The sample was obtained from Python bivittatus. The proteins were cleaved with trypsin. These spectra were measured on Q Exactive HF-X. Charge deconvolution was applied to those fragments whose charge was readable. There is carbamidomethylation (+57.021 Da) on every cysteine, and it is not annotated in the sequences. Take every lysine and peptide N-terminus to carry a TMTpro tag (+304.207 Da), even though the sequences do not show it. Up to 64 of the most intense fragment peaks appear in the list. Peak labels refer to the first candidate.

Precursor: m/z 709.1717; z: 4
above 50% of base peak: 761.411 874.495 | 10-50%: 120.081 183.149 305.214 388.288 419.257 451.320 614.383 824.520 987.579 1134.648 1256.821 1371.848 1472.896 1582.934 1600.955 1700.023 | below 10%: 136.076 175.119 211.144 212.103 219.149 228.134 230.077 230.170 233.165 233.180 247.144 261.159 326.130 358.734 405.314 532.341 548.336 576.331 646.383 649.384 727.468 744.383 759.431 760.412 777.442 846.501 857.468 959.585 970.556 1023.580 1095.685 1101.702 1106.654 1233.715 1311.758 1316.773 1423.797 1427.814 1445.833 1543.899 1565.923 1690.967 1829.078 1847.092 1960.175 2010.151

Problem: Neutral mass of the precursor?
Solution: Result 2832.658 Da; calc: (m/z − 1.00728) × 4.

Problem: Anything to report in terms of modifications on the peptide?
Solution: Modifications to report: none.

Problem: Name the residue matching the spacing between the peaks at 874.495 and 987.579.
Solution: The observed gap, 113.084, agrees with the residue mass of leucine or isoleucine (L/I), 113.084.

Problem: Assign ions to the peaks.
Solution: 451.32: y(1) +K, 614.38: y(2) +Y, 727.47: y(3) +I, 824.52: y(4) +P, 1256.82: y(5) +K, 1371.85: y(6) +D, 1472.90: y(7) +T, 1600.96: y(8) +Q, 1700.02: y(9) +V, 1847.09: y(10) +F, 1960.18: y(11) +L, 576.33: y(14) 4+ +NDL, 419.26: b(1) +N, 532.34: b(2) +L, 646.38: b(3) +N, 761.41: b(4) +D, 874.50: b(5) +L, 987.58: b(6) +L, 1134.65: b(7) +F, 1233.72: b(8) +V, 2010.15: b(12), 1582.93: y(8)-H2O, 1829.08: y(10)-H2O, 744.38: b(4)-NH3, 857.47: b(5)-NH3, 970.56: b(6)-NH3, 846.50: a(5), 959.59: a(6), 1106.65: a(7), 183.15: int(PI-CO), 211.14: int(PI), 219.15: int(FV-CO), 228.13: int(LN), 230.08: int(ND), 233.17: int(LF-CO), 247.14: int(FV), 261.16: int(LF), 548.34: int(DK), 649.38: int(TDK), 777.44: int(QTDK), 120.08: imm(F), 136.08: imm(Y), 305.21: cleaved tag

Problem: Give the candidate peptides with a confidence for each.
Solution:
#1 NLNDLLFVQTDKPIYK - 99%